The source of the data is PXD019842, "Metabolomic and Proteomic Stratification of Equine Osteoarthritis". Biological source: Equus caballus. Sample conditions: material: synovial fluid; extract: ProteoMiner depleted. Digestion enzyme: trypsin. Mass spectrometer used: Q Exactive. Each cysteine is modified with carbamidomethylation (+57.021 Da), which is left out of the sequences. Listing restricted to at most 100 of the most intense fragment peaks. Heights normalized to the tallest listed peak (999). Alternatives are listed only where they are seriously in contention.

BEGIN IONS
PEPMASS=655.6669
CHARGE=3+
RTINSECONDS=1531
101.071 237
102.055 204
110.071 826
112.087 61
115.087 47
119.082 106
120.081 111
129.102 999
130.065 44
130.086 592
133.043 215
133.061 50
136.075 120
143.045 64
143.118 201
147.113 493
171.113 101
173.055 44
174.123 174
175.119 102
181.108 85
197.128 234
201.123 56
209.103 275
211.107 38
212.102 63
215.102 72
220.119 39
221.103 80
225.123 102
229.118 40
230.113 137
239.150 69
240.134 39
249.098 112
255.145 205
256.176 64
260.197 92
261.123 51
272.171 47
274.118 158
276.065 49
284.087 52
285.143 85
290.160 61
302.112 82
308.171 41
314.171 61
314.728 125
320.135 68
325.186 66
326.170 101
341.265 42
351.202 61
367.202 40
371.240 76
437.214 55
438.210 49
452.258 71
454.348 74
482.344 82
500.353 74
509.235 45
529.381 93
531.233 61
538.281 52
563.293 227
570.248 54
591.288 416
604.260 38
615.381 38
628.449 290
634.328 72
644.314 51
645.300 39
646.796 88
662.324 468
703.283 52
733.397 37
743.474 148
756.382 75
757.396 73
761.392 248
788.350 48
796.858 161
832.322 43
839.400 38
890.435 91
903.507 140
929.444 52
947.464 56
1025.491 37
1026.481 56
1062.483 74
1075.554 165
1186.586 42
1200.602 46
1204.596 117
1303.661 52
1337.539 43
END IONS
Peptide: (-17.03)-QLTQHAVEGDCDVRLLK
Chance of being right: 0.99
Alternative assignments: -
Theoretical neutral mass: 1963.9786 Da | Cleavages seen: 15 of 16 | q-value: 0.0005 | Protein match: Alpha-2-HS-glycoprotein (AHSG, A0A5F5Q0V8) | Taxon: Equus caballus | Observed mass: 1963.979 Da
Explained peaks: 129.10 y1-H2O, 110.07 imm. H, 130.09 y1-NH3, 147.11 y1, 662.32 b6, 591.29 b5, 628.45 y5, 209.10 HA internal, 761.39 b7, 101.07 imm. Q, 197.13 a2, 563.29 a5, 133.04 imm. C(cam), 102.06 imm. E, 143.12 AV-CO internal, 1075.55 y9, 796.86 b14++, 743.47 y6, 903.51 y7, 230.11 TQ internal, 314.73 y5++, 1204.60 y10, 225.12 b2, 171.11 AV internal, 326.17 b3, 529.38 y4, 260.20 y2, 890.44 b8, 181.11 HA-CO internal, 482.34 VRLL internal, 756.38 y13++, 1062.48 b10, 215.10 DV internal, 634.33 a6, 452.26 y7++, 256.18 VR internal, 212.10 TQ-H2O internal, 112.09 imm. R-NH3, 531.23 CDVR internal, 947.46 b9, 201.12 VE-CO internal, 437.21 HAVE internal, 538.28 y9++, 1303.66 y11, 929.44 b9-H2O, 644.31 b6-H2O, 438.21 TQHA internal, 276.07 DC internal, 788.35 b14-NH3++, 173.06 GD internal, 1337.54 b12, 1186.59 y10-H2O, 308.17 HAV internal, 229.12 VE internal, 645.30 b6-NH3, 211.11 VE-H2O internal, 733.40 a7